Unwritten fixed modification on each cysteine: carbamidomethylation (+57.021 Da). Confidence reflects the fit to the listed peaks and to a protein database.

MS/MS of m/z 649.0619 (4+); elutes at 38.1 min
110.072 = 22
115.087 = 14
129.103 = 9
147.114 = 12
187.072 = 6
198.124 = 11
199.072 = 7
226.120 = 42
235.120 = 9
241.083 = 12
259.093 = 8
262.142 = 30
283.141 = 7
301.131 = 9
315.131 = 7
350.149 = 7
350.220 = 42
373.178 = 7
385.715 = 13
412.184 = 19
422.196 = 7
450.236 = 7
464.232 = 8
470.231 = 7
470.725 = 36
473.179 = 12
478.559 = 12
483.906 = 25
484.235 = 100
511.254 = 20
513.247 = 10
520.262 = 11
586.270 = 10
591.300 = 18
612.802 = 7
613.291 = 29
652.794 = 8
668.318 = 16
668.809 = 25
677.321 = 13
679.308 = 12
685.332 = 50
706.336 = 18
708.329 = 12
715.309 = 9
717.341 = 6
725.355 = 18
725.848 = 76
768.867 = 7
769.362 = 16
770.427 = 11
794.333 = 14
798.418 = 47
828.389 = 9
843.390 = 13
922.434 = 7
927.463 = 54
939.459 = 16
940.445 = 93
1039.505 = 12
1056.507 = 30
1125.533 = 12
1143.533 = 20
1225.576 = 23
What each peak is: y1 = 147.114; y2 = 262.142; y5 = 591.300; y6 = 706.336; y7 = 843.390; y7++ = 422.196; y8 = 940.445; y8++ = 470.725; y9 = 1039.505; y9++ = 520.262; y11 = 1225.576; y11++ = 613.291; y12++ = 677.321; y13++ = 725.848; y13+++ = 484.235; y14++ = 769.362; y14+++ = 513.247; b3 = 350.220; b6 = 685.332; b7 = 798.418; b8 = 927.463; b8++ = 464.232; b9 = 1056.507; b10 = 1143.533; b18+++ = 668.318; y1-H2O = 129.103; y3-H2O = 373.178; y8-H2O = 922.434; y9-H2O++ = 511.254; y12-NH3++ = 668.809; y13-NH3++ = 717.341; b10-H2O = 1125.533; a7 = 770.427; internal GE = 187.072; internal PQ-CO = 198.124; internal PQ = 226.120; internal PH = 235.120; internal EE-H2O = 241.083; internal EE = 259.093; internal PQG = 283.141; internal HY = 301.131; internal QGE = 315.131; internal PHD = 350.149; internal PQGE = 412.184; internal HYGD = 473.179; internal PHDSLQ(+0.98) = 679.308; H immonium = 110.072
Interpretation: VLHYGDLEESPQGEVPHDSLQ(+0.98)DK (confidence 0.99)
Explained intensity: 85% | Bonds covered: 15 of 22 | Organism: Homo sapiens

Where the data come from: In terms of species, the sample is from Homo sapiens. The digesting enzyme was trypsin. MS2 fragmentation method: HCD.